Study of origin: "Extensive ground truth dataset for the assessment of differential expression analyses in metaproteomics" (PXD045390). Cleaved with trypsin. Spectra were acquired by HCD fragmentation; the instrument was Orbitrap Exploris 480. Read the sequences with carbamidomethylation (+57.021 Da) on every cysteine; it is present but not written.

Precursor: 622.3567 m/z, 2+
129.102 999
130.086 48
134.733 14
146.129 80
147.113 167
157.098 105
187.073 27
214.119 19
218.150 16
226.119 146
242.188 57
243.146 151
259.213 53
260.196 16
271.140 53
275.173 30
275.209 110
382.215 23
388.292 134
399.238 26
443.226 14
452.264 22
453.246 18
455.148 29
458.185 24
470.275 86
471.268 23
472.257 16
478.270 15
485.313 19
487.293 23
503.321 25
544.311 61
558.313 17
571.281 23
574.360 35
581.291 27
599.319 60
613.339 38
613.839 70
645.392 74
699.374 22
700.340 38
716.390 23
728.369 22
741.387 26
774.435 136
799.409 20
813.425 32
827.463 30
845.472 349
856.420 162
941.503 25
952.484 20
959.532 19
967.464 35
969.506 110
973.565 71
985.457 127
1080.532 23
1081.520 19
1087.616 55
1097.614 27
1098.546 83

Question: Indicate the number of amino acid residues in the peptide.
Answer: Residues: 12.

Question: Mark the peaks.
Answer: 129.102 y1-H2O | 130.086 y1-NH3 | 147.113 y1 | 242.188 y2-H2O | 260.196 y2 | 271.140 internal-GNV | 382.215 b4-NH3 | 399.238 b4 | 452.264 b5-H2O | 453.246 b5-NH3 | 470.275 b5 | 485.313 y4-H2O | 503.321 y4 | 558.313 y11^2 | 574.360 y5 | 599.319 b6 | 613.339 p-H2O^2 | 613.839 p-NH3^2 | 645.392 y6 | 741.387 b8 | 774.435 y7 | 827.463 y8-H2O | 845.472 y8 | 1097.614 b11

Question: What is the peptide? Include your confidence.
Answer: KGNVAEAAKDLK [probable, 90%]; alternatively KGNVAEAADKLK [outside chance, 10%]
The peaks leave doubt about the order of one residue pair.

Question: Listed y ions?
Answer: y1, y2, y4, y5, y6, y7, y8 and y11.